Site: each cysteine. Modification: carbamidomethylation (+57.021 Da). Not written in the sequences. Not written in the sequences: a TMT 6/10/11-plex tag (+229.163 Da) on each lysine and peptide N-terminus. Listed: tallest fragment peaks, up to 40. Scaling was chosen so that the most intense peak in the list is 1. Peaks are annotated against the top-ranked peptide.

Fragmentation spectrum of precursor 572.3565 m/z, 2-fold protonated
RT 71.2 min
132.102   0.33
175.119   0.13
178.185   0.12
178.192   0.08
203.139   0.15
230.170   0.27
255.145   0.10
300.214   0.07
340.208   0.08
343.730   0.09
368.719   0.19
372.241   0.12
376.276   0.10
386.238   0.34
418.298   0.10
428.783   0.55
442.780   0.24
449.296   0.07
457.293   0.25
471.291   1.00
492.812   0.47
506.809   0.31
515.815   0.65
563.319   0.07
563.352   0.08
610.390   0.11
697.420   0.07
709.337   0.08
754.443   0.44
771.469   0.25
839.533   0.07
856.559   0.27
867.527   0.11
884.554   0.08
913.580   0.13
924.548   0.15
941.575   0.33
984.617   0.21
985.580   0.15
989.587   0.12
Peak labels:
- y1 +L, 132.102
- y2 +A, 203.139
- b5, 771.469
- b5 2+, 386.238
- b6 +L, 884.554
- b6 2+, 442.780
- b7 +G, 941.575
- b7 2+, 471.291
- b8 2+ +A, 506.809
- b3-NH3, 610.390
- b4-NH3, 697.420
- b5-NH3, 754.443
- b6-NH3, 867.527
- b7-NH3, 924.548
- a6, 856.559
- a7, 913.580
- p-H2O 2+, 563.352
- whole tag, 230.170
Peptide call: RIQSGLGAL
How sure: 95%
Backbone bonds with an ion: 4 of 8
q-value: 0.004
Protein match: Caveolae-associated protein 3 (CAVIN3, Q969G5)
Location: 59-67
Organism: Homo sapiens
Measured neutral mass: 1142.698 Da
Peptide ends: one end was not made by the enzyme
Stretches of unproven order: R1-G5

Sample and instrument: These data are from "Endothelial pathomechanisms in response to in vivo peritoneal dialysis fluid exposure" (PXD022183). This one is from Homo sapiens. Digestion: trypsin. Spectra were acquired by HCD fragmentation; the instrument was Q Exactive.